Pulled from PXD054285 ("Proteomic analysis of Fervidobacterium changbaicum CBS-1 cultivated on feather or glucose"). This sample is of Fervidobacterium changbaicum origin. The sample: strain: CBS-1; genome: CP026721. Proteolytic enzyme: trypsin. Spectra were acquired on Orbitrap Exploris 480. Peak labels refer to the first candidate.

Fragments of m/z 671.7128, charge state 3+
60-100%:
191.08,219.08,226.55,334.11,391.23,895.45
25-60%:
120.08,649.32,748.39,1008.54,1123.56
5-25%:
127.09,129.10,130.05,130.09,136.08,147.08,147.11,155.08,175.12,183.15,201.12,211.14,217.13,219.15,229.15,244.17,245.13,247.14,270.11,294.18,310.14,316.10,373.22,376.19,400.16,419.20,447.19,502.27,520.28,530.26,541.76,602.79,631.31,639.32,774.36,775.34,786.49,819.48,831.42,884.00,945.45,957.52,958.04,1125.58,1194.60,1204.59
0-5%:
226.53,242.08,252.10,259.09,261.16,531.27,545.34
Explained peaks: y_1+ at 175.12, y_5+ at 545.34, y_7+ at 786.49, y_15++ at 819.48, y_16++ at 884.00, y_17++ at 957.52, b_2+ at 247.14, b_3+ at 376.19, y_2-NH3+ at 245.13, a_2+ at 219.15, Imm-F at 120.08
ID: VFEGSRPLNVQIQALVSR [toss-up, 45%] / other [toss-up, 55%]
Observed mass: 2012.117 Da